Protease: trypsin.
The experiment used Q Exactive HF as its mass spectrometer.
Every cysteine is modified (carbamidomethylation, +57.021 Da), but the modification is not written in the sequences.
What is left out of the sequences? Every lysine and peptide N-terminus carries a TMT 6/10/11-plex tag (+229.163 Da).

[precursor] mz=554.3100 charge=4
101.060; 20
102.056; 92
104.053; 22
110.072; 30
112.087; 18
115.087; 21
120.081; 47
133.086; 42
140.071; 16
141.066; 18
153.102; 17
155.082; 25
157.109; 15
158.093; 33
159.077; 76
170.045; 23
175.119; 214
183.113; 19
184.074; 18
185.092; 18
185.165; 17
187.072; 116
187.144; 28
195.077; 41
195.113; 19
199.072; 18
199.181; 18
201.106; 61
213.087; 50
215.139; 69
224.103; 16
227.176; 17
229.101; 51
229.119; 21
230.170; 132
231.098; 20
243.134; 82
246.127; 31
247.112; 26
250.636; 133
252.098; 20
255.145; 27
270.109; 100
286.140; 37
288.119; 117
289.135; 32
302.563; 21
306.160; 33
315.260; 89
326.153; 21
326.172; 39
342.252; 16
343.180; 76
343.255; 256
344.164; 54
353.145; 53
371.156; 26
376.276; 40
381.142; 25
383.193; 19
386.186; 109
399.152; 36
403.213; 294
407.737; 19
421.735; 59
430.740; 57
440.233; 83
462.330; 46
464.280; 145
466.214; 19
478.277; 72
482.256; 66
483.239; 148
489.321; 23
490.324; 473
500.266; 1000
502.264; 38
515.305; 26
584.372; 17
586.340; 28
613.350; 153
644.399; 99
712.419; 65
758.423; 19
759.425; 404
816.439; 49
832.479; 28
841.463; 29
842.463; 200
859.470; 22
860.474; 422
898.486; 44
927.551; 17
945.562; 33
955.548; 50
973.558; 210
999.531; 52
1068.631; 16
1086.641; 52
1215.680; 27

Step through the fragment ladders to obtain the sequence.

The precursor at m/z 554.3100, charge 4+, has a neutral mass of 2213.211 Da.

The y-ion series, read from the C-terminus, with a start of 19.018 (water plus a proton):
y1 175.119: +156.101 = R
y2 306.160: +131.041 = M
y3 403.213: +97.053 = P
y4 500.266: +97.053 = P
y5 613.350: +113.084 = L/I
y6 712.419: +99.069 = V
y7 841.463: +129.044 = E
y8 898.486: +57.023 = G
y9 999.531: +101.045 = T
The gap from the last y ion to the whole peptide (MH+) is 1214.69, which corresponds to an unread stretch

b series, read from the N-terminus, starting from a proton (1.007):
b1 343.255: +342.248 = L/I with the terminal +229.16
b2 490.324: +147.069 = F
b4 644.399: +154.075 = possibly G + P (order not shown)
b5 759.425: +115.026 = D
b6 860.474: +101.049 = T
b7 973.558: +113.084 = L/I
b8 1086.641: +113.083 = L/I
b9 1215.680: +129.039 = E

From these steps alone: LF{154.075}DTLLETGEVLPPMR. L stands for leucine or isoleucine, which have the same mass.

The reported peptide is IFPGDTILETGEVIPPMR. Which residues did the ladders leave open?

PG accounts for the 154.075 gap (calc. 154.074).
The whole peptide comes to 2213.197 Da, against 2213.211 measured.

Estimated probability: 0.99
Fragment assignments:
500.266	y4
490.324	b2
860.474	b6
759.425	b5
403.213	y3
343.255	b1
175.119	y1
973.558	b7
842.463	b6-H2O
613.350	y5
483.239	y4-NH3
250.636	y4(2+)
230.170	tag ion
288.119	internal ETG
187.072	internal GE
386.186	y3-NH3
270.109	internal PGD
644.399	b4
102.056	immonium E
315.260	a1
243.134	internal LE
159.077	internal TG
215.139	internal TI
482.256	y4-H2O
712.419	y6
201.106	internal PM-CO
999.531	y9
1086.641	b8
229.101	internal PM
955.548	b7-H2O
213.087	internal ET-H2O
120.081	immonium F
462.330	a2
898.486	y8
286.140	internal GEV
945.562	a7
306.160	y2
158.093	y1-NH3
289.135	y2-NH3
841.463	y7
832.479	a6
187.144	internal TI-CO
1215.680	b9
371.156	internal PGDT
155.082	internal PG
104.053	immonium M
326.153	internal PPM
229.119	internal EV
231.098	internal ET
195.113	internal PP
199.181	internal IL-CO
141.066	internal TG-H2O
112.087	immonium R-NH3
227.176	internal IL
1068.631	b8-H2O
157.109	y1-H2O